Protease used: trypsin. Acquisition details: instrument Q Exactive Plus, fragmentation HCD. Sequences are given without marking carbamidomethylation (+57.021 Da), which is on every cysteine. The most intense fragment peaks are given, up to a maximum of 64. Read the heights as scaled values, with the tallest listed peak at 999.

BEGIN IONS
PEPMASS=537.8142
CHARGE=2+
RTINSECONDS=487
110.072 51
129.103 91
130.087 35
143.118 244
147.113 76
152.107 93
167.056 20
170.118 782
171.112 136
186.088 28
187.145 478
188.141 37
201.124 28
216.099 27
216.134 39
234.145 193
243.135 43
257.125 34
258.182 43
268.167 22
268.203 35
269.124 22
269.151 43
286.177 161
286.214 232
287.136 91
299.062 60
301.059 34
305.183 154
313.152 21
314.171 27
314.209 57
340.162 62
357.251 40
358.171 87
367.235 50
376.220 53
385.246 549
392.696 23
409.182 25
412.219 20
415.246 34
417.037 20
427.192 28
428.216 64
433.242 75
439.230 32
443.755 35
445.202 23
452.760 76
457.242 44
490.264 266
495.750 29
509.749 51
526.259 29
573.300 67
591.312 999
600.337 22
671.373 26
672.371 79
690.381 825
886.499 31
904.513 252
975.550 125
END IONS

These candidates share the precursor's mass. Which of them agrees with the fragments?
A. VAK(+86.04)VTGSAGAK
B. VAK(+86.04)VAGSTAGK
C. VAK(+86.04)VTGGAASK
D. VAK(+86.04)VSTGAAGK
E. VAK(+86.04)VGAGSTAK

C, which is VAK(+86.04)VTGGAASK.

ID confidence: 90%
Identified fragments: 147.113 [y1], 234.145 [y2], 305.183 [y3], 376.220 [y4], 433.242 [y5], 490.264 [y6], 591.312 [y7], 690.381 [y8], 904.513 [y9], 452.760 [y9++], 975.550 [y10], 171.112 [b2], 385.246 [b3], 129.103 [y1-H2O], 130.087 [y1-NH3], 216.134 [y2-H2O], 573.300 [y7-H2O], 672.371 [y8-H2O], 886.499 [y9-H2O], 443.755 [y9-H2O++], 367.235 [b3-H2O], 143.118 [a2], 357.251 [a3], 186.088 [int(GGA)], 201.124 [int(VT)], 216.099 [int(TGG)], 257.125 [int(GGAA)], 258.182 [int(AK(+86.04)-CO)], 286.177 [int(AK(+86.04))], 286.214 [int(K(+86.04)V-CO)], 287.136 [int(TGGA)], 314.209 [int(K(+86.04)V)]